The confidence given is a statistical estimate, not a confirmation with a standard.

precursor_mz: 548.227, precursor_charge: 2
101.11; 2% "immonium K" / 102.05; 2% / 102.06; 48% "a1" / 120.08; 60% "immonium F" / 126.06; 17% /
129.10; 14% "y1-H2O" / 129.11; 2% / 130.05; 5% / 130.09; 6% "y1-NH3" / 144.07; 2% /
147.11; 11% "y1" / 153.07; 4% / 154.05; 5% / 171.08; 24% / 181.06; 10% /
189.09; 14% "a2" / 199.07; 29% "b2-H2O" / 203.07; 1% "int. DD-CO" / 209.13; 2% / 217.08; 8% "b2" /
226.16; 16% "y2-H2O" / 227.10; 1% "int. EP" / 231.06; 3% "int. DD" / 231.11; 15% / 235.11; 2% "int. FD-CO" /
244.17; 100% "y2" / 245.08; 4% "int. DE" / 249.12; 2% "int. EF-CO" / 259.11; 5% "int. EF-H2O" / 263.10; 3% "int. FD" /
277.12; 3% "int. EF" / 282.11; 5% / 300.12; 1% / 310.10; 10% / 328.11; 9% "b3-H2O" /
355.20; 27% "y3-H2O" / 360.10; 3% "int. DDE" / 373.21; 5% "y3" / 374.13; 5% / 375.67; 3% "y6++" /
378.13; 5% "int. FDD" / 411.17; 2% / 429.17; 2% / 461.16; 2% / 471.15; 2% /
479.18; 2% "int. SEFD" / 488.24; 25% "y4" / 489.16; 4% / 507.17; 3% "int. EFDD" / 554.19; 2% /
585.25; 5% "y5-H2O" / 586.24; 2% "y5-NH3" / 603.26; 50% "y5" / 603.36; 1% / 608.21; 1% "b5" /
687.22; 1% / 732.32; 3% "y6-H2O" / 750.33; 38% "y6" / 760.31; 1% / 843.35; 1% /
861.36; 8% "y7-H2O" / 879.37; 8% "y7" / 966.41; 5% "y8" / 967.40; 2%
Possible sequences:
1) ESEFDDEPK [high]
PTMs: none
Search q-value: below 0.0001
Taxon: Homo sapiens
Precursor neutral mass: 1094.439 Da
Residues the ladder does not order: none

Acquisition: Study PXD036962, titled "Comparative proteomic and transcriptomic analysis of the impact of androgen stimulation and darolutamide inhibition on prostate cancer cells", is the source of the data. This sample is of Homo sapiens origin. Sample details: strain: VCaP; material: prostate cancer cell line. The protease used was trypsin. Instrument and fragmentation method: Q Exactive Plus, HCD.